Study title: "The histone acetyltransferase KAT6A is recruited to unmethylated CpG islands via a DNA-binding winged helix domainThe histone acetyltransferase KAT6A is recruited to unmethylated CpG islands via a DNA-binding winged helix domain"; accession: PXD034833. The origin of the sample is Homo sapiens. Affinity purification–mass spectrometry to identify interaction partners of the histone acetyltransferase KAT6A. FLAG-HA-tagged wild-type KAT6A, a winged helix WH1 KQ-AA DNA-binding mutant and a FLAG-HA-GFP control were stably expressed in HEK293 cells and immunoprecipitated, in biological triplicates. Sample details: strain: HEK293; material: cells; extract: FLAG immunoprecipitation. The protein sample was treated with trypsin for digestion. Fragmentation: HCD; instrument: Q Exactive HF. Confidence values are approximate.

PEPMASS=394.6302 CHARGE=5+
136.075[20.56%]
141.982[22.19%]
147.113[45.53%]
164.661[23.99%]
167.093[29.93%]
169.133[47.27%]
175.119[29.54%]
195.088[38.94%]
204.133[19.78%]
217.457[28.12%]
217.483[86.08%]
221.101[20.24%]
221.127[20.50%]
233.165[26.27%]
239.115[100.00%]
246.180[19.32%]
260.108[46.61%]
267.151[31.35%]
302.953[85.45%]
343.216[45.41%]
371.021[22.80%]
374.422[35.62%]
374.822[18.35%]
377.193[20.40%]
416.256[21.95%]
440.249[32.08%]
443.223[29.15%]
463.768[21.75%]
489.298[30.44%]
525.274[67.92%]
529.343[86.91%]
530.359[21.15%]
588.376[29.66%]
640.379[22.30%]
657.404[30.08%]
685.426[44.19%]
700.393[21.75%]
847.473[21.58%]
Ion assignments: 147.113 = y1 | 221.101 = b2-18 | 239.115 = b2 | 246.180 = y2 | 343.216 = y6^2 | 374.422 = y16^5 | 440.249 = internal KPVD | 489.298 = y4 | 588.376 = y5 | 685.426 = y6
Top candidate: THFTVRLTEAKPVDKVK, 90%
PTMs: none
Formula: C89H149N25O25
Error: -0.5 ppm
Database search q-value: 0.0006
Protein's organism: Homo sapiens
Precursor neutral mass: 1968.115 Da